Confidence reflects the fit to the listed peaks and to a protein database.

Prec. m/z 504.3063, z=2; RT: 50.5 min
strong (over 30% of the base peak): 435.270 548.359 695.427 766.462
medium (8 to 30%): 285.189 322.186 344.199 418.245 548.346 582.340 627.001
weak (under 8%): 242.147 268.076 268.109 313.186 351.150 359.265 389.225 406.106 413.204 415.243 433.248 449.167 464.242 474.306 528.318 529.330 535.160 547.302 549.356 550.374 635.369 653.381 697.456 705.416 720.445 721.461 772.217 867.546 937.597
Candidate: AGLAFLFRI
Confidence: almost certain, 98%
Alternative assignments: none found
Chemical formula: C50H78N12O10
Calculated monoisotopic mass: 1006.5964 Da
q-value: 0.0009
Observed mass: 1006.598 Da
Order taken from the database: A1-L3, F7-I9
Peak identities:
435.270,y3
548.359,y4
695.427,y5
766.462,y6
242.147,b3
313.186,b4
418.245,y3-NH3

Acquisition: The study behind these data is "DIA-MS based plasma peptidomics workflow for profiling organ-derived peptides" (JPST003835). The sample under study is from Mus musculus. The sample: material: plasma; extract: endogenous peptide extract. No digest: the peptides were measured without adding a protease. Mass spectrometer used: timsTOF HT.